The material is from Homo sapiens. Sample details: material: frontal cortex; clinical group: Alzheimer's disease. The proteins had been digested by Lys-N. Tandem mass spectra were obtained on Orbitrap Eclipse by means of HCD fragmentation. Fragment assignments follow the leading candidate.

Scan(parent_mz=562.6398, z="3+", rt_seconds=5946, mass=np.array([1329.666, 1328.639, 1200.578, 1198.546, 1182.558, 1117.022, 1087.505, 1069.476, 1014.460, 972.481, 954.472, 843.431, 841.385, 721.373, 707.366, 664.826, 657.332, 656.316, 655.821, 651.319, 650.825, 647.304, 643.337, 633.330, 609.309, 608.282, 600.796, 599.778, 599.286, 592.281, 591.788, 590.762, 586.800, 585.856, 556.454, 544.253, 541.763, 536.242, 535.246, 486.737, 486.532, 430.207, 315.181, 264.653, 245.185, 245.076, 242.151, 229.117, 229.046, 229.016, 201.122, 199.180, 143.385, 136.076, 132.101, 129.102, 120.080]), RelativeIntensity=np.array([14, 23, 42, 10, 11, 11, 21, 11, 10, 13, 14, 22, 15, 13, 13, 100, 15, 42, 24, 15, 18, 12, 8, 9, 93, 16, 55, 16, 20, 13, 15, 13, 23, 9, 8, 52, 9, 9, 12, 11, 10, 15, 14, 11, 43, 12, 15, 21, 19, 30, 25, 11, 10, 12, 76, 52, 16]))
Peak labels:
132.10,y1
245.19,y2
315.18,b2
430.21,b3
843.43,b7
972.48,b8
486.74,b8^2
1087.51,b9
544.25,b9^2
1200.58,b10
600.80,b10^2
1328.64,b11
664.83,b11^2
721.37,b12^2
954.47,b8-18
1069.48,b9-18
535.25,b9-18^2
1182.56,b10-18
591.79,b10-18^2
592.28,b10-17^2
655.82,b11-18^2
656.32,b11-17^2
201.12,internal-DL-28
229.12,internal-DL
242.15,internal-LQ
245.08,internal-ED
Best match: KWDGKDLEDLQILI (confident, 99%)
Calculated mass: 1684.9036 Da
Error: -3.6 ppm
Protein match: Aconitate hydratase, mitochondrial (ACO2, Q99798)